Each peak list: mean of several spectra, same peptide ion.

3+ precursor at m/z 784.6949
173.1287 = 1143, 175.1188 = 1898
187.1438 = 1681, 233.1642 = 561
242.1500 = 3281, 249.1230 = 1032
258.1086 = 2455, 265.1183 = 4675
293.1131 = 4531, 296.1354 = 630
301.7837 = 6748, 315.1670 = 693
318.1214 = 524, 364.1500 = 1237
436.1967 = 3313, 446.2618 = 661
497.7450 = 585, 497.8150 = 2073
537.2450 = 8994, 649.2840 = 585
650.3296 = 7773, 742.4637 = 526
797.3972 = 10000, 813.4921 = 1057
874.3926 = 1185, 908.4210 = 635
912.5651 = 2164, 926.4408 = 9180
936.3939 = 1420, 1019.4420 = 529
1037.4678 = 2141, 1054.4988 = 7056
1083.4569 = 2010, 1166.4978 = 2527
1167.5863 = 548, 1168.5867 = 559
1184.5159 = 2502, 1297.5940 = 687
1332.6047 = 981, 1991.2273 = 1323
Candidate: YEAAKDEEFTLQ[Deamidated]EFLTTC[Carbamidomethyl]R
Estimated confidence: high
Modified residues: deamidation on Q12 and carbamidomethylation on C18
Monoisotopic mass: 2351.0627 Da
Bonds covered: 12 of 18
Organism: Escherichia coli
Order taken from the database: Y1-E2, A4-E8, T17-C18
Peaks accounted for: y1 at 175.1188, internal-FT at 249.1230, a2 at 265.1183, b2 at 293.1131, internal-AKD at 315.1670, y2-NH3 at 318.1214, b3 at 364.1500, y3 at 436.1967, y4 at 537.2450, y5 at 650.3296, y6 at 797.3972, b15++ at 908.4210, y7 at 926.4408, b8 at 936.3939, y8-H2O at 1037.4678, b9 at 1083.4569, b10-H2O at 1166.4978, b10 at 1184.5159, b11 at 1297.5940

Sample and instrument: Sample from Escherichia coli. The peptide ions were fragmented by HCD.